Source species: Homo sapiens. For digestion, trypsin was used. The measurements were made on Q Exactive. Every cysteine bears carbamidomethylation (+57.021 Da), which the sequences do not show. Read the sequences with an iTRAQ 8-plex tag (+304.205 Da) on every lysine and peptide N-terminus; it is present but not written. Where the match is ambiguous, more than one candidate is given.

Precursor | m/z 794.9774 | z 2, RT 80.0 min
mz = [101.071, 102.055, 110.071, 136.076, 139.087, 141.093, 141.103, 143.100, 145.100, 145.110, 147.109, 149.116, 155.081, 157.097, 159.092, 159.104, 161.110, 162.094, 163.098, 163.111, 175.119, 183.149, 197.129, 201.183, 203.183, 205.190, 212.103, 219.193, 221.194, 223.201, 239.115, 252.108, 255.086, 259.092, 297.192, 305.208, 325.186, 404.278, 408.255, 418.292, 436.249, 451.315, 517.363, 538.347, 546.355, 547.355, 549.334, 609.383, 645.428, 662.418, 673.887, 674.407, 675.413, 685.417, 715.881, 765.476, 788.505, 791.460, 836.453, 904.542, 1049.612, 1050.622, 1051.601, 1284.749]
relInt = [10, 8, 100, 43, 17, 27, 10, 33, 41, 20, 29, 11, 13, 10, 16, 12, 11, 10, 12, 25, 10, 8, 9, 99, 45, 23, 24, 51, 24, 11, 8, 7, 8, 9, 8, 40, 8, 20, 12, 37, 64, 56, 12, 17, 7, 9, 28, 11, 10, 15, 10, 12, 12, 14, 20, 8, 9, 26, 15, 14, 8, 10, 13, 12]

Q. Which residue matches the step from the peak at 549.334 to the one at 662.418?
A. gap=113.084; residue=leucine or isoleucine (L/I); residue mass=113.084

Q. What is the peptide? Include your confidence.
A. MILELFSK [secure]

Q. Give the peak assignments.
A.
mz,ion
451.315,y1
538.347,y2
685.417,y3
436.249,b1
549.334,b2
662.418,b3
791.460,b4
904.542,b5
1051.601,b6
408.255,a1
102.055,imm E
305.208,intact tag